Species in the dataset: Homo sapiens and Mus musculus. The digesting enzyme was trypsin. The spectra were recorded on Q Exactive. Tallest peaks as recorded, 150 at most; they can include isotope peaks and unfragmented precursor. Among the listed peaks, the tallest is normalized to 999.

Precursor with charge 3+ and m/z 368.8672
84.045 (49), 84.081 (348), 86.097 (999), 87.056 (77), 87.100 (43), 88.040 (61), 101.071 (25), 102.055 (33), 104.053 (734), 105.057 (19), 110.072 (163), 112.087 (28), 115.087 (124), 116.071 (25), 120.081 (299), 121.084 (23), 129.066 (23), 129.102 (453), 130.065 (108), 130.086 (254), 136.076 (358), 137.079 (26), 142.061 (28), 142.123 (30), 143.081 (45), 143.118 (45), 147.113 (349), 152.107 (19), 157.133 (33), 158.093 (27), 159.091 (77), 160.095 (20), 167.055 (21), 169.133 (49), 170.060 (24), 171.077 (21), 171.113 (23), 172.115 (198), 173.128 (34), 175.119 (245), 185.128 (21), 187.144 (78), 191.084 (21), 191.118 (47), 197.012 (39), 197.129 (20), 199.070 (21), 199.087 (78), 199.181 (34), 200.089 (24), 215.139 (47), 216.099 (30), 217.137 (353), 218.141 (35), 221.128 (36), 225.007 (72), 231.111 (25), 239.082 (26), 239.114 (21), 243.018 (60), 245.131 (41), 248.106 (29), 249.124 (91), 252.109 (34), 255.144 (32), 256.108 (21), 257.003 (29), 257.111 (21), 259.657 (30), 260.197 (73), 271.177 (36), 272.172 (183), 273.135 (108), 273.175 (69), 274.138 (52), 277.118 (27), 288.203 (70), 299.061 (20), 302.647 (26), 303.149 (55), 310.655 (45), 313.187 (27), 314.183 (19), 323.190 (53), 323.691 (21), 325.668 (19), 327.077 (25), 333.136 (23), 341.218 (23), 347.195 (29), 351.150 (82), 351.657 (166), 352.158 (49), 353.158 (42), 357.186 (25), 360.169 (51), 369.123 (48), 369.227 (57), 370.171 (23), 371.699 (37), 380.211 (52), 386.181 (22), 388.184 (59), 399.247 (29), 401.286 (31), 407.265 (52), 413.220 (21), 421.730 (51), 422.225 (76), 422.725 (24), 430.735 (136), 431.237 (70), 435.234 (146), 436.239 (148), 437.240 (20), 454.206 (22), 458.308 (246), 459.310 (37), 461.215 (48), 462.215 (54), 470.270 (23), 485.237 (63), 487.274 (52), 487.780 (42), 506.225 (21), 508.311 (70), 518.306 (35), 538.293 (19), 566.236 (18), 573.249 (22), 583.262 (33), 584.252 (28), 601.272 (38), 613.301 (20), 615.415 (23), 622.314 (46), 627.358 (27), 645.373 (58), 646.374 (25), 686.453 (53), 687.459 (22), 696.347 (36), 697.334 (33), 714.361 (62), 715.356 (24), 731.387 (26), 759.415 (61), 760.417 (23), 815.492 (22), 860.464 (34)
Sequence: MLTNHTFIK (99%)
Elemental formula: C50H81N13O13S
Calculated monoisotopic mass: 1103.5798 Da
Mass error: +0.0 ppm
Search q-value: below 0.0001
Protein match: Dual specificity mitogen-activated protein kinase kinase 2 (MAP2K2, P36507)
Protein positions: 362-370
Observed mass: 1103.580 Da
Explained peaks:
mz,ion
86.097,L/I immonium
104.053,M immonium
129.102,y1-H2O
217.137,a2
147.113,y1
84.081,K-NH3 immonium
120.081,F immonium
130.086,y1-NH3
110.072,H immonium
430.735,y7++
249.124,internal-TF
187.144,internal-LT-CO
87.056,N immonium
422.225,y7-NH3++
260.197,y2
431.237,y7++ 13C
508.311,y4
759.415,y6
645.373,y5
323.190,y5++
487.274,y8++
380.211,y6++
407.265,y3
421.730,y7-H2O++
215.139,internal-LT
87.100,L/I immonium 13C
353.158,internal-TNH
487.780,y8++ 13C
245.131,b2
371.699,y6-NH3++
221.128,internal-TF-CO
218.141,a2 13C
860.464,y7
252.109,internal-NH
216.099,internal-TN
627.358,y5-H2O
231.111,internal-TF-H2O
646.374,y5 13C
422.725,y7-NH3++ 13C
760.417,y6 13C
121.084,F immonium 13C
454.206,internal-TNHT
386.181,internal-HTF
239.114,internal-HT
323.691,y5++ 13C
197.129,internal-LT-H2O
105.057,M immonium 13C
314.183,y5-H2O++